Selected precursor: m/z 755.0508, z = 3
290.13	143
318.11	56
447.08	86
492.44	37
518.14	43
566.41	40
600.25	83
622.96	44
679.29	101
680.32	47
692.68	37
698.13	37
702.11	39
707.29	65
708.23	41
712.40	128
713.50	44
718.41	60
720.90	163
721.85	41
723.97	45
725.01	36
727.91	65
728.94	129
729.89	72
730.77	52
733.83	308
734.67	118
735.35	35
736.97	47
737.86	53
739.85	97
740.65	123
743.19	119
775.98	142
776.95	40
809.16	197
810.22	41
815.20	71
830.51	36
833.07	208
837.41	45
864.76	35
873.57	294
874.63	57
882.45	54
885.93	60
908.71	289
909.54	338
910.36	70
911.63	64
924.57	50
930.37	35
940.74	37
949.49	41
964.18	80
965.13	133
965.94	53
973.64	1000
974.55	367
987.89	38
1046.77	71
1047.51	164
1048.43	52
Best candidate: [Carbamidomethyl]-LFEAEEQDLFRDIQSLPR
Reliability: highly likely
Mods: carbamidomethylation on the N-terminus
Chemical formula: C100H155N27O33
Monoisotopic mass: 2262.1281 Da
Precursor error: +1.1 ppm
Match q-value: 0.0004
Residues whose order the peaks leave open: E6-D8, L9-R11, Q14-R18
Fragment annotation:
m/z 290.13: a2
m/z 318.11: b2
m/z 447.08: b3
m/z 518.14: b4
m/z 600.25: y5
m/z 622.96: y10^2+
m/z 718.41: b11^2+
m/z 775.98: b12^2+
m/z 809.16: y13^2+
m/z 873.57: y14^2+
m/z 908.71: y15^2+
m/z 973.64: y16^2+
m/z 1047.51: y17^2+

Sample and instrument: The protease here was trypsin. Fragmentation: CID. Low-resolution MS/MS; allow 0.5 m/z on fragment masses.